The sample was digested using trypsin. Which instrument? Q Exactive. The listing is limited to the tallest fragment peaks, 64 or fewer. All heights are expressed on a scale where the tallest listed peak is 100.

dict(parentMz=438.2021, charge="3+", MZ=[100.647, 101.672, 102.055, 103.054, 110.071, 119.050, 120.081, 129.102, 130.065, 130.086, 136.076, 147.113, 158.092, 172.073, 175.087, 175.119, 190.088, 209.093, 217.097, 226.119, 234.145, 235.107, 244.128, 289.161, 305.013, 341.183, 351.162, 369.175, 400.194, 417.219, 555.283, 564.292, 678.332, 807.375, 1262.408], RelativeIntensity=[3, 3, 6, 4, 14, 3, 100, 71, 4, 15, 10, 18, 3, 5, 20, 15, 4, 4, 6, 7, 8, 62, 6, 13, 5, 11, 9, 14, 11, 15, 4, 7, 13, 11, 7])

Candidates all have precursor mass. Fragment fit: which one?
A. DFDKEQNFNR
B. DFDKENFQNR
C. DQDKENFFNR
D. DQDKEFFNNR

Best fit: B
Ion types: b and y; matched: 4 for A, 6 for B, 2 for C and 2 for D.

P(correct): 0.99
Interpreted peaks: {"120.081": "imm(F)", "235.107": "a2", "417.219": "y3", "175.119": "y1", "289.161": "y2", "678.332": "y5", "807.375": "y6", "400.194": "y3-NH3", "564.292": "y4", "244.128": "int(DK)", "102.055": "imm(E)", "158.092": "y1-NH3"}